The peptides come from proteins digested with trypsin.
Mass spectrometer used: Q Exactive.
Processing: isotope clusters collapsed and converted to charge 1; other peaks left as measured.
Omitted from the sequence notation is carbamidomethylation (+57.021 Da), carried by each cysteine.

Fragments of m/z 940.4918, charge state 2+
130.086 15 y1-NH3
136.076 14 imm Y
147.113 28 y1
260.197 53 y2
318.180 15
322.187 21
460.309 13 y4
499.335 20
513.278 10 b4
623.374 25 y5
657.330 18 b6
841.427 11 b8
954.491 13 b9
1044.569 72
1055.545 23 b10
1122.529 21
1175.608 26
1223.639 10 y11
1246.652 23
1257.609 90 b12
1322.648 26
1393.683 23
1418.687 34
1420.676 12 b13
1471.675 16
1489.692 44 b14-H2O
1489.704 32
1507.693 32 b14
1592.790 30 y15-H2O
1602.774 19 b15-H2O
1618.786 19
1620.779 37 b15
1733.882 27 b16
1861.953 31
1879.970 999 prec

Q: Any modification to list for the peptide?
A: No, none to report.

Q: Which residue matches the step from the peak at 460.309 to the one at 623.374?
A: They sit 163.065 apart, and that matches tyrosine (Y) (residue mass 163.063).

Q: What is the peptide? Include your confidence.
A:
1. LRNEGSPSLTSDYSILK, 99%

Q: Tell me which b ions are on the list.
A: b4, b6, b8, b9, b10, b12, b13, b14, b15 and b16.

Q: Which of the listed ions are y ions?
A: y1, y2, y4, y5 and y11.

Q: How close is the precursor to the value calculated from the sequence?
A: The error is +0.2 ppm relative to the theoretical m/z of 940.4916.